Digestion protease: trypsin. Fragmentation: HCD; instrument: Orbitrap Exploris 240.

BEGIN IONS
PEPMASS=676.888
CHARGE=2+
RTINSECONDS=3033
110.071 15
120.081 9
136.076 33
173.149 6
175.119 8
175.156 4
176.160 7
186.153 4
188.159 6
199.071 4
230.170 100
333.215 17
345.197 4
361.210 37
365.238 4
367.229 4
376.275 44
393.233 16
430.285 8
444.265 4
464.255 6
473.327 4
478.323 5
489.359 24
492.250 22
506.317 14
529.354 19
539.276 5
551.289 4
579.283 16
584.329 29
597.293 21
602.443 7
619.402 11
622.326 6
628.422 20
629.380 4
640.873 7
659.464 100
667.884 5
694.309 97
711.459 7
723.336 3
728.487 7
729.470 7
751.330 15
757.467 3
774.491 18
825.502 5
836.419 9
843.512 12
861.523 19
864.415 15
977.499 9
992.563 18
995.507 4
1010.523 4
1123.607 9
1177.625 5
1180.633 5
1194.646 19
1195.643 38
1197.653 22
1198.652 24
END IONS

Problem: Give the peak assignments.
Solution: 376.275 y1 +K[TMT6plex], 489.359 y2 +L, 602.443 y3 +I, 659.464 y4 +G, 774.491 y5 +N[Deamidated], 861.523 y6 +S, 992.563 y7 +M, 361.210 b1 +[TMT6plex]-M, 492.250 b2 +M, 579.283 b3 +S, 694.309 b4 +N[Deamidated], 751.330 b5 +G, 864.415 b6 +I, 977.499 b7 +L, 757.467 y5-NH3, 843.512 y6-H2O, 333.215 a1, 464.255 a2, 551.289 a3, 723.336 a5, 836.419 a6, 667.884 precursor-H2O++, 230.170 intact tag

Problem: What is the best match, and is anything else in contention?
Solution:
- [TMT6plex]-MMSN[Deamidated]GILK[TMT6plex]	0.99

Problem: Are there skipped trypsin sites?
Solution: There are none.

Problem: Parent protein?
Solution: Adenosylhomocysteinase (Ahcy, P50247), residues 167 to 174; it is shared, with other genes numbering 3.